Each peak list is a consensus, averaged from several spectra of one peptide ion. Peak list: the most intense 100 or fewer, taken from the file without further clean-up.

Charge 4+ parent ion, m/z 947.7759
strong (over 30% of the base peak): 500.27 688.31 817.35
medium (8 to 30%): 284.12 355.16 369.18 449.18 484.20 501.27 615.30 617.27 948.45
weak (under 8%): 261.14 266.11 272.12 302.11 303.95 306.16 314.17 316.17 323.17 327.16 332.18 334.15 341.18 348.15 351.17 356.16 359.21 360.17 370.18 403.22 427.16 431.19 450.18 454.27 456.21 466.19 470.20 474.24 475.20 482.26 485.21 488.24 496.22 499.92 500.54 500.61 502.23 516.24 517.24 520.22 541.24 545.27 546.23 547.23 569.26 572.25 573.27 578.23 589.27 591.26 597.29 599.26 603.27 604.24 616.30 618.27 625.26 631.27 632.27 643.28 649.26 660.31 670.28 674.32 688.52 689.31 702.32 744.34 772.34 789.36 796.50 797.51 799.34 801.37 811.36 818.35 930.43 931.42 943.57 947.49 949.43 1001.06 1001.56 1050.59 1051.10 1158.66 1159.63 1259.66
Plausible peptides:
#1 GTNASHVLVLIDGVRLNLAGVSGSADLSQFPIALVQR | about even
Annotated peaks:
* 334.15 = b7^2
* 431.19 = b5
* 796.50 = y7
* 797.51 = y7 iso1
* 943.57 = y8
* 1001.06 = b20^2
* 1001.56 = b20^2 iso1
* 1050.59 = b21^2
* 1051.10 = b21^2 iso1
* 1158.66 = y10
* 1259.66 = b13-18

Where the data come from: Source species: Escherichia coli. Ion dissociation was performed by HCD.